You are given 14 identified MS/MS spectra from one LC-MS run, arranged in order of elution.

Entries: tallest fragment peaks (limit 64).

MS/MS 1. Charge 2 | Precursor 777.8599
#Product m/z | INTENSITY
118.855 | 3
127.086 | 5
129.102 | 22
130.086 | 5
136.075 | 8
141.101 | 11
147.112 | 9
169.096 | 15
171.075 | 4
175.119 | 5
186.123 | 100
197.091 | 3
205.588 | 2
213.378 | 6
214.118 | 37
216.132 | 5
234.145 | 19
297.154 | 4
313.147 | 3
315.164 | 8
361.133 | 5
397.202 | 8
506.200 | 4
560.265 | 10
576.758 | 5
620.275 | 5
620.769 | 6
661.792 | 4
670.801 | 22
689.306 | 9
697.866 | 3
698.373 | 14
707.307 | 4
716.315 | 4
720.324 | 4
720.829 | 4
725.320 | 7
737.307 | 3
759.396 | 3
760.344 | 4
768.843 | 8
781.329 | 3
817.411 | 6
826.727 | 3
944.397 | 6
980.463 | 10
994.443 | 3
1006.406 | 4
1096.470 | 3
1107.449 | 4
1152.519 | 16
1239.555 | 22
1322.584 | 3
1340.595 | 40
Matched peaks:
mz,ion
129.102,y1-18
130.086,y1-17
136.075,Y immonium
147.112,y1
186.123,a2
197.091,b2-17
214.118,b2
216.132,y2-18
234.145,y2
297.154,b3-18
315.164,b3
361.133,int TSGD
397.202,y3
560.265,y4
576.758,y9^2
620.275,y10^2
661.792,y11-18^2
670.801,y11^2
689.306,y5
720.324,y12^2
720.829,y12^2 iso1
737.307,b7
768.843,precursor-17^2
817.411,y6
980.463,y7
994.443,b9
1152.519,y9
1239.555,y10
1322.584,y11-18
1340.595,y11
Top hit: NVTSGDYKEYYSK picked at isotope +1
Certainty: 99%

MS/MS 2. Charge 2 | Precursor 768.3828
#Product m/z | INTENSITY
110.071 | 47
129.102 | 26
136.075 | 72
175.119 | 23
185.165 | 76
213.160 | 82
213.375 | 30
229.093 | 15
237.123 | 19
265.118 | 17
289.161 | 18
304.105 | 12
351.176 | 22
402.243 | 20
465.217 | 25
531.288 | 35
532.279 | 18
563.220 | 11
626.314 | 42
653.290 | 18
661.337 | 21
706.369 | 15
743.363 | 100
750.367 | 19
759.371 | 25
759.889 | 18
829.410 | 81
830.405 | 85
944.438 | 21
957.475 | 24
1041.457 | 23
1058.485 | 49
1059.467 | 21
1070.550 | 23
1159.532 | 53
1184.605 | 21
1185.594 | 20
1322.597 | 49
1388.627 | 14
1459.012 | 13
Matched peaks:
mz,ion
136.075,Y immonium
175.119,y1
185.165,a2
213.160,b2
229.093,int NN
237.123,int YT-28
265.118,int YT
289.161,y2
402.243,y3
531.288,y4
653.290,y11-17^2
743.363,y6
759.371,precursor-17^2
830.405,y7
944.438,y8
1041.457,y9-17
1058.485,y9
1159.532,y10
1322.597,y11
Top hit: LVYTNNSPDELNR picked at isotope +1
Certainty: 99%

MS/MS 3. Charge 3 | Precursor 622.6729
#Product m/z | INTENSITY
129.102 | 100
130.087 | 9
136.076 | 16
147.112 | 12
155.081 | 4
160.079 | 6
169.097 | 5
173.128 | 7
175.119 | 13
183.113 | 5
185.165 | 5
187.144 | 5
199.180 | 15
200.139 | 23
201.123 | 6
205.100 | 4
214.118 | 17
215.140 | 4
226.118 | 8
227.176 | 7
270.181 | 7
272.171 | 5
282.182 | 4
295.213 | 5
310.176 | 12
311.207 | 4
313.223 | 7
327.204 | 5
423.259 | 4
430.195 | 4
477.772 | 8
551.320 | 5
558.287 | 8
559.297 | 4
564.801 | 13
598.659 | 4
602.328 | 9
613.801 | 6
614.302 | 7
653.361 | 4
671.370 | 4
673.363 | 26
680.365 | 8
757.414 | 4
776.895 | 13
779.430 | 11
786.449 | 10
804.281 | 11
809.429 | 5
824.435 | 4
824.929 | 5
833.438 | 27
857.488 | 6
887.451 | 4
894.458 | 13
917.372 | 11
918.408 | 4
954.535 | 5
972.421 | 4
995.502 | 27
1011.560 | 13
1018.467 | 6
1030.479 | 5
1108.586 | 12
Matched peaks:
mz,ion
129.102,y1-18
130.087,y1-17
136.076,Y immonium
147.112,y1
183.113,b2-17
200.139,b2
295.213,b3-18
310.176,y2
313.223,b3
423.259,y3
430.195,int LSND
551.320,y4
598.659,y15^3
680.365,y5
757.414,b7
776.895,y13^2
779.430,y6
824.435,y14-18^2
824.929,y14-17^2
833.438,y14^2
894.458,y7
995.502,y8
1108.586,y9
Top hit: AKLSNDKLTDVEQLYK picked at isotope +1
Certainty: 99%

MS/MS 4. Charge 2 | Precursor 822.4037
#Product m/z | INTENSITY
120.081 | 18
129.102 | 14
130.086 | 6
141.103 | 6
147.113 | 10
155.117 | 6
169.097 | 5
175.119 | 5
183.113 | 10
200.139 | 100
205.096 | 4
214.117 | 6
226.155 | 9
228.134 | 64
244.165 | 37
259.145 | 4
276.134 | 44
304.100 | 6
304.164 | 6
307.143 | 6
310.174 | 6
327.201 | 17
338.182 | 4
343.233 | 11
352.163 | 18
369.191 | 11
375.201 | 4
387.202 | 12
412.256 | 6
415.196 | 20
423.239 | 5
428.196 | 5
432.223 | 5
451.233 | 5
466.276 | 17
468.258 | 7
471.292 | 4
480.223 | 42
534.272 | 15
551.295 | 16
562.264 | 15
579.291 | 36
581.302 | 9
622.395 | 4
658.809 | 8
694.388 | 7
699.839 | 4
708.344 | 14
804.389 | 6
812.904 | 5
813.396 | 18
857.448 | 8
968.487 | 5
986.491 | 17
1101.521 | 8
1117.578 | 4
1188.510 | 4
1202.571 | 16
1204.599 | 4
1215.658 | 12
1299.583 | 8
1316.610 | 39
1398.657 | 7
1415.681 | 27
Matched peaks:
mz,ion
129.102,y1-18
130.086,y1-17
147.113,y1
200.139,a2
214.117,int VN
228.134,b2
310.174,y2
327.201,b3
423.239,b4-18
466.276,y3
581.302,y4
658.809,y10^2
694.388,y5
708.344,y11^2
812.904,precursor-18^2
813.396,precursor-17^2
857.448,y6
968.487,y7-18
986.491,y7
1101.521,y8
1202.571,y9
1299.583,y10-17
1316.610,y10
1398.657,y11-17
1415.681,y11
Top hit: NIVNTDEYIDRYK picked at isotope +1
Certainty: 99%

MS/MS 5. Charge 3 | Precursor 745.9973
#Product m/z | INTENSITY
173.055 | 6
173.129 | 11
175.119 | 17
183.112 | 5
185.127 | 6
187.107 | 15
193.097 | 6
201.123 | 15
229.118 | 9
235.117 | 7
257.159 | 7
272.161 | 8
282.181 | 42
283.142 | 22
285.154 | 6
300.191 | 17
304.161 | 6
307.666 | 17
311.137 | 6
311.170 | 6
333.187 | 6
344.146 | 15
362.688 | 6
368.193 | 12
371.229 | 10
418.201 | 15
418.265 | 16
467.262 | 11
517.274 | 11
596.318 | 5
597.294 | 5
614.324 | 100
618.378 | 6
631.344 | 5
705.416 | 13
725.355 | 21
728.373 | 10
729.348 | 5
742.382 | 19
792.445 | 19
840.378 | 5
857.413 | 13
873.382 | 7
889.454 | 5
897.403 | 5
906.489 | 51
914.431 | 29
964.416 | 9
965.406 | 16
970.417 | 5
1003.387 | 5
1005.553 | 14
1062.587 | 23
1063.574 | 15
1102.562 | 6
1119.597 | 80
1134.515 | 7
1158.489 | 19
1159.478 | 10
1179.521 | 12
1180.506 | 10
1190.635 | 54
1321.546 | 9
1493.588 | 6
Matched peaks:
mz,ion
175.119,y1
201.123,a2
229.118,b2
304.161,y2
307.666,y5^2
311.170,int PVN
344.146,b3
362.688,y6-18^2
418.201,y3
517.274,y4
596.318,y5-18
597.294,y5-17
614.324,y5
725.355,y6-17
742.382,y6
840.378,y7-17
857.413,y7
897.403,y8-17
914.431,y8
970.417,b9
1134.515,y10
1158.489,b11
1321.546,b12
1493.588,b14
Top hit: LDDFPHTGSMGYGDQPVNER picked at isotope +1
Certainty: 99%

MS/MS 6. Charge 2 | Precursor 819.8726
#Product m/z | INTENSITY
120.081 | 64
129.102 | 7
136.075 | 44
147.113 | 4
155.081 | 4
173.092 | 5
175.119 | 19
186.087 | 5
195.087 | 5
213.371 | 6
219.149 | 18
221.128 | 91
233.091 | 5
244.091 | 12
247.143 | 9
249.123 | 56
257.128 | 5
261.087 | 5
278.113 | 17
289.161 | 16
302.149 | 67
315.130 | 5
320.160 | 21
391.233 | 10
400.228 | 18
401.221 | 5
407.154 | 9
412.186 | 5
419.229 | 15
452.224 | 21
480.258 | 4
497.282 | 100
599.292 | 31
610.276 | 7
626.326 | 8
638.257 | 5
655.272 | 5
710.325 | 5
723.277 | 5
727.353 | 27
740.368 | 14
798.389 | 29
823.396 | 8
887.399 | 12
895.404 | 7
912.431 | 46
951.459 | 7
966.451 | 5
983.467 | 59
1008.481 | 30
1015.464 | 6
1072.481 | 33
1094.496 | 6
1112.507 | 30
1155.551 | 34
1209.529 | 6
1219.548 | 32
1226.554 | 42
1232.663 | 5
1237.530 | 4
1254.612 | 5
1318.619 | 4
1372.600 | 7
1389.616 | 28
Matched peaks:
mz,ion
120.081,F immonium
136.075,Y immonium
175.119,y1
186.087,int AN
221.128,a2
244.091,int NE
249.123,b2
278.113,int YN
289.161,y2
315.130,int NEA
407.154,int YNE
412.186,b3
452.224,y3
599.292,y4
655.272,b5
710.325,y5-17
727.353,y5
798.389,y6
895.404,y7-17
912.431,y7
983.467,y8
1094.496,y9-18
1112.507,y9
1209.529,y10-17
1226.554,y10
1372.600,y11-17
1389.616,y11
Top hit: TFYNEANAQFYNR picked at isotope +1
Certainty: 99%

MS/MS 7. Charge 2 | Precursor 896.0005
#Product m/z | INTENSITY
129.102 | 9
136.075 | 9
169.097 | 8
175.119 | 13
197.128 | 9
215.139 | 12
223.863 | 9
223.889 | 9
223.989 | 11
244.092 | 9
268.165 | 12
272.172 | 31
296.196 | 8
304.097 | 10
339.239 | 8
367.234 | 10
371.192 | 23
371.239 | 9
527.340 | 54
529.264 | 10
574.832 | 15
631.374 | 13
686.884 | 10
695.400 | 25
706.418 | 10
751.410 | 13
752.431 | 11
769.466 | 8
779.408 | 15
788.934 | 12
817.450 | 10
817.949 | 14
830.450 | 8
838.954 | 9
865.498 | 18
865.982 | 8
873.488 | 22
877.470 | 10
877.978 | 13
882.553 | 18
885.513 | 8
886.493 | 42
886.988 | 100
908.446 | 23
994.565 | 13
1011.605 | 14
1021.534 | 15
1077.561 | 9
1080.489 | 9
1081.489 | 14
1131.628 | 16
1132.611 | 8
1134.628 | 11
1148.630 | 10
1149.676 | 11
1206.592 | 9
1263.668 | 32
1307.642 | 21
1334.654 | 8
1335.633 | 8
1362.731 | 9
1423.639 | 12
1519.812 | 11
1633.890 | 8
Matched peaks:
mz,ion
175.119,y1
197.128,b2-18
215.139,b2
272.172,y2
371.192,int EQL
527.340,y4
529.264,b5
574.832,y9^2
631.374,y10^2
686.884,y11-17^2
695.400,y11^2
751.410,b13-17^2
752.431,y6-17
769.466,y6
779.408,b7
830.450,y14-17^2
838.954,y14^2
882.553,y7
886.493,precursor-18^2
886.988,precursor-17^2
908.446,b8
994.565,y8-17
1011.605,y8
1021.534,b9
1131.628,y9-17
1134.628,b10
1263.668,b11
1362.731,b12
Top hit: ITGEQLHEILEVRPR picked at isotope +1
Certainty: 99%

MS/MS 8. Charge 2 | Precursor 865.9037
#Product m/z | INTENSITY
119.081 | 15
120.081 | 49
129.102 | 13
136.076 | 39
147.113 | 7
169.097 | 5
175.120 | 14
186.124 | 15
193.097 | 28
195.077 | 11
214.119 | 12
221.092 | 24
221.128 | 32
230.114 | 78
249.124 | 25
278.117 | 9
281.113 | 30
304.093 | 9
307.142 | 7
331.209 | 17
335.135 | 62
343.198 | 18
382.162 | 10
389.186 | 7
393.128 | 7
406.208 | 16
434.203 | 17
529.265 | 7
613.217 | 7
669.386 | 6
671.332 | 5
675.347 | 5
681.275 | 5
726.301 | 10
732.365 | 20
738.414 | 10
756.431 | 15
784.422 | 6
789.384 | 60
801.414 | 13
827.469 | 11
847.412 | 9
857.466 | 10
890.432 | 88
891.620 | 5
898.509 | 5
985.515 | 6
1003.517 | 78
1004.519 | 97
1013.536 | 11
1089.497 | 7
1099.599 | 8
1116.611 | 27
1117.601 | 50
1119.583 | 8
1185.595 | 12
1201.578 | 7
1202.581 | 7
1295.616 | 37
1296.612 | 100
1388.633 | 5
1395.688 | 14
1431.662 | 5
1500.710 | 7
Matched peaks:
mz,ion
120.081,F immonium
136.076,Y immonium
230.114,b2
281.113,y2
343.198,b3
382.162,y3
529.265,b5
738.414,b7-18
756.431,b7
827.469,b8
898.509,b9
1013.536,b10
1185.595,b12
1431.662,b14-18
1500.710,y14
Top hit: TQIADKVAADN[Deamidated]GYTFD picked at isotope +1
Certainty: 90%

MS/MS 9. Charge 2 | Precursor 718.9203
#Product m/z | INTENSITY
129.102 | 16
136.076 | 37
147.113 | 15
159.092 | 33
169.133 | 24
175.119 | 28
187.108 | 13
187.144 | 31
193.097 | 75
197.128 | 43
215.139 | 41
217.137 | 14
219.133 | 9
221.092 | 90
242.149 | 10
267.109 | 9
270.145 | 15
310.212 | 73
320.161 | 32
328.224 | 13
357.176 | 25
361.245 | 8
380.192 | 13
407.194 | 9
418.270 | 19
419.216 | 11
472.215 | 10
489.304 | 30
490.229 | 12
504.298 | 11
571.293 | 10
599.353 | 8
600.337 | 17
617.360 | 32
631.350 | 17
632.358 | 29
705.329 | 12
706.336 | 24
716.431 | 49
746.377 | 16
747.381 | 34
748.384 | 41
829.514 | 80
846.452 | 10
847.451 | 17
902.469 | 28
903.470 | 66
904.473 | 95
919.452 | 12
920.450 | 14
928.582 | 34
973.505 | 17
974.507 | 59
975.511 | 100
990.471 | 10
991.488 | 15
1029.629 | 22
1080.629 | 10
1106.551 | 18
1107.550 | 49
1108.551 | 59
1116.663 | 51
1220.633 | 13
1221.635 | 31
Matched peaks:
mz,ion
129.102,y1-18
136.076,Y immonium
147.113,y1
193.097,a2
221.092,b2
320.161,b3
361.245,y3
407.194,b4
418.270,y4
489.304,y5
490.229,b5-18
599.353,y6-18
600.337,y6-17
617.360,y6
716.431,y7
829.514,y8
928.582,y9
1029.629,y10
1116.663,y11
Top hit: GYVSTVLVQAGTLK picked at isotope +1
Certainty: 90%

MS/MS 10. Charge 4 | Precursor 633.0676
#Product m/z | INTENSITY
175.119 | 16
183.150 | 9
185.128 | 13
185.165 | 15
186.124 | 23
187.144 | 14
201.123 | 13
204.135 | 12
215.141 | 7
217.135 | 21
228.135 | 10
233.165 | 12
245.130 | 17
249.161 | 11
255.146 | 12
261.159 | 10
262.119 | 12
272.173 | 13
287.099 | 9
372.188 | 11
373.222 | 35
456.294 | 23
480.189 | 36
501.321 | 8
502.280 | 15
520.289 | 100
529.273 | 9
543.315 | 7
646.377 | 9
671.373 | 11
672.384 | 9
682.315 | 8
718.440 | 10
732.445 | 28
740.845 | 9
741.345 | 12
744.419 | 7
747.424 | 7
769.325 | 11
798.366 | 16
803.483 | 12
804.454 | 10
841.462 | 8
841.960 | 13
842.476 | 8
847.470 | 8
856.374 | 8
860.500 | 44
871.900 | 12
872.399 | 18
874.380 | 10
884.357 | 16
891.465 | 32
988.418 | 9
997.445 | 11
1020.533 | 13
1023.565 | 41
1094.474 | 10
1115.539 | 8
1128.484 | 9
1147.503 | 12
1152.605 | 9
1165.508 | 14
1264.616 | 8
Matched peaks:
mz,ion
185.128,b2
186.124,y2-18
204.135,y2
682.315,y6
769.325,y7
884.357,y8
997.445,y9
1128.484,y10
Top hit: ALFNFQKPDKVIMIDSSDFEGK
Certainty: 90%

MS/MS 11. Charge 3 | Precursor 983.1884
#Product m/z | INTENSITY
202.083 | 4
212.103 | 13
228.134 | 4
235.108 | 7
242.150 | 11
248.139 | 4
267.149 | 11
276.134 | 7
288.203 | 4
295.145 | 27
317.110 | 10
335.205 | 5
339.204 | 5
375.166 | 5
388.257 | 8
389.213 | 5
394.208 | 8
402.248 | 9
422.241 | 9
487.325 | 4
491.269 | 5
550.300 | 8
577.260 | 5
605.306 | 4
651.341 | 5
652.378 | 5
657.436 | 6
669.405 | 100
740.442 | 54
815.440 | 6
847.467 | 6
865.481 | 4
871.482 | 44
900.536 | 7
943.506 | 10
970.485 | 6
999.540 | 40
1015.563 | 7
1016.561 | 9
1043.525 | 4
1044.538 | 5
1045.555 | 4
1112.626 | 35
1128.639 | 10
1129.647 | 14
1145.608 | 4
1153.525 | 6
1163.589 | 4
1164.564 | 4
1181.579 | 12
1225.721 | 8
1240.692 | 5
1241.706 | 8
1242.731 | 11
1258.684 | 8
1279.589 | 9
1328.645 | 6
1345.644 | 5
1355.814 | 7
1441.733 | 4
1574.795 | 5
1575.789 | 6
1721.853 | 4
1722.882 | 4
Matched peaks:
mz,ion
202.083,int SN
212.103,int PN
228.134,int IN
242.150,int IQ
267.149,a2
288.203,y2
295.145,b2
317.110,int SND
335.205,y6^2
339.204,int PIQ
394.208,b3
402.248,y3
422.241,int PNPI
491.269,b4
550.300,int PNPIQ
605.306,b5
652.378,y6-17
669.405,y6
740.442,y7
815.440,b7
871.482,y8
943.506,b8
999.540,y9
1016.561,a9
1044.538,b9
1112.626,y10
1145.608,b10
1225.721,y11
1240.692,b11-18
1258.684,b11
1441.733,b13-18
1574.795,b14
1575.789,b14 iso1
1721.853,b15
Top hit: FFVPNPIQTTISNDFIIQMAPGINLR picked at isotope +1
Certainty: 95%

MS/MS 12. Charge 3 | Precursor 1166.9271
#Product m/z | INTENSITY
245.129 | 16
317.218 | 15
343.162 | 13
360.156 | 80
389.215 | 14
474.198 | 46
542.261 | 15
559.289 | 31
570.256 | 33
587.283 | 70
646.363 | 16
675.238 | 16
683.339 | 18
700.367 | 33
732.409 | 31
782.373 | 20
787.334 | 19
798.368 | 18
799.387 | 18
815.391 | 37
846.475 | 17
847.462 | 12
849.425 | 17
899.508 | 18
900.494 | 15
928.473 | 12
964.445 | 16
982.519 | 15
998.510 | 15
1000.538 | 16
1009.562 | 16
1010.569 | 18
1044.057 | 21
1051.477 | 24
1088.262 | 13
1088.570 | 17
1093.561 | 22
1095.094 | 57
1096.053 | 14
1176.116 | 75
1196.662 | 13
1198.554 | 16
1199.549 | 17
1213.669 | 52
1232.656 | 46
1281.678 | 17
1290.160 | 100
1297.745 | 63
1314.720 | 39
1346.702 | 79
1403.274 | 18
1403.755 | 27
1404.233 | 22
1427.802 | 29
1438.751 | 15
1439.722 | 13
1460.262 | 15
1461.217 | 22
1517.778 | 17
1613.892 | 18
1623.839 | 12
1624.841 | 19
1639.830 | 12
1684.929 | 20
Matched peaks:
mz,ion
317.218,y3
343.162,int DNL
360.156,int PFD
474.198,int PFDN
587.283,int PFDNL
675.238,b6-17
700.367,int PFDNLI
732.409,y7
787.334,b7-18
899.508,y16^2
1000.538,y18^2
1044.057,y19^2
1093.561,y29^3
1176.116,y21^2
1196.662,y11-17
1213.669,y11
1232.656,y22^2
1290.160,y23^2
1314.720,y12
1346.702,y24^2
1403.274,y25^2
1427.802,y13
1460.262,y26^2
1517.778,y27^2
1613.892,y14
1639.830,y29^2
1684.929,y15
Top hit: SMPFDNLIDLYTSSDIAWLTPIRDGMNLVAK picked at isotope +2
Certainty: 99%

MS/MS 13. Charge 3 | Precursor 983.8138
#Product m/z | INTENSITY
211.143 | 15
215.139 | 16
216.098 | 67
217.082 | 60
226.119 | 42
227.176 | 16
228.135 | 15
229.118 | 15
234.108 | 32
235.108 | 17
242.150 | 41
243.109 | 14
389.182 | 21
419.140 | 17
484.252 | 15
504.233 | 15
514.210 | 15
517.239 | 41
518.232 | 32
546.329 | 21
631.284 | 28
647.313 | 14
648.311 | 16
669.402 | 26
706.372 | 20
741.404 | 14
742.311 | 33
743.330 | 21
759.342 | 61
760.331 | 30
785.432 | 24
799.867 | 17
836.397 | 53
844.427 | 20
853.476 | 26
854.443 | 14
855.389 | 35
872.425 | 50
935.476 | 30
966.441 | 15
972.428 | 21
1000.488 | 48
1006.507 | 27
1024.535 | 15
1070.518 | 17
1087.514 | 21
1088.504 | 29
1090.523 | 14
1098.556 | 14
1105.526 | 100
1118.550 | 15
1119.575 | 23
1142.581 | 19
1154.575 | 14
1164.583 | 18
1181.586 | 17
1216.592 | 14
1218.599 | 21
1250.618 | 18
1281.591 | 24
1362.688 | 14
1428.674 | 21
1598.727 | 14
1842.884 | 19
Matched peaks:
mz,ion
216.098,y2-18
217.082,b2
234.108,y2
389.182,int PQY
419.140,b4
484.252,int QNQL
514.210,b5-18
517.239,int PQYQ
631.284,int PQYQN
759.342,int PQYQNQ
799.867,b14-18^2
972.428,b9-18
1087.514,y9-18
1088.504,y9-17
1105.526,y9
1218.599,y10
1281.591,b11
1428.674,b12
1598.727,b14-18
1842.884,b16
Top hit: SEDSIEDTIKYFTSLLPQYQNQLQS picked at isotope +2
Certainty: 90%

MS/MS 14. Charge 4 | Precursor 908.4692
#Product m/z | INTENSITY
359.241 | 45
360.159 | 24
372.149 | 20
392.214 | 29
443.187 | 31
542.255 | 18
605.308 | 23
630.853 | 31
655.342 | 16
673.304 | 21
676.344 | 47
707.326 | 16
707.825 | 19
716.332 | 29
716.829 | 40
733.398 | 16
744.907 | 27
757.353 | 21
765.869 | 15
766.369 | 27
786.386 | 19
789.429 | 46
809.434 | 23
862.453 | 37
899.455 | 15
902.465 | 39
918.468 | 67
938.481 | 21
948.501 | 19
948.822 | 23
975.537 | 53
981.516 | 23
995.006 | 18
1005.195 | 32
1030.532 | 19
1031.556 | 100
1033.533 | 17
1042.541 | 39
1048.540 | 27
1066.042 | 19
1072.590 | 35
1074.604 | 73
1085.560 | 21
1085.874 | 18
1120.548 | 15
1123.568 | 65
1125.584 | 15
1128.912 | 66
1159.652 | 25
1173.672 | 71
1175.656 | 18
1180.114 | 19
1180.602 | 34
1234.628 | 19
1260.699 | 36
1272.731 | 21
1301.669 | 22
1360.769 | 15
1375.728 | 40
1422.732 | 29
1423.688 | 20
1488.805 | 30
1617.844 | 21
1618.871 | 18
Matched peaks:
mz,ion
359.241,y3
360.159,b3
372.149,int DQQ
443.187,int DQQA
605.308,y5
630.853,y11^2
676.344,y6
744.907,y13^2
786.386,b7
789.429,y7
809.434,y14^2
899.455,b8
902.465,y15^2
918.468,y8
948.501,y25^3
981.516,y26^3
995.006,y17^2
1005.195,y27^3
1030.532,y18^2
1031.556,y9
1066.042,y19^2
1123.568,y20^2
1128.912,y30^3
1159.652,y10
1180.114,y21^2
1260.699,y11
1301.669,y23^2
1375.728,y12
1488.805,y13
1617.844,y14
Top hit: LMDQQAVLQDKIDAANAWELDTKLEIAMDALR picked at isotope +2
Certainty: 95%

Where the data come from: The specimen is from Maribacter sp. MAR_2009_72. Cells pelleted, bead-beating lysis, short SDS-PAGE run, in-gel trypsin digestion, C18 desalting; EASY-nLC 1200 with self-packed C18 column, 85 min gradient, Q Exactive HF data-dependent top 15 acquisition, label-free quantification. Sample conditions: strain: MAR_2009_72 (DSM 29384); material: cells; medium: HaHa_100V with 0.3 g/L casamino acids; treatment: galactose; dose: 2 g/L; time: harvest at OD600 0.25. Proteins were proteolysed with trypsin. The spectra come from Q Exactive HF, and fragmentation was by HCD.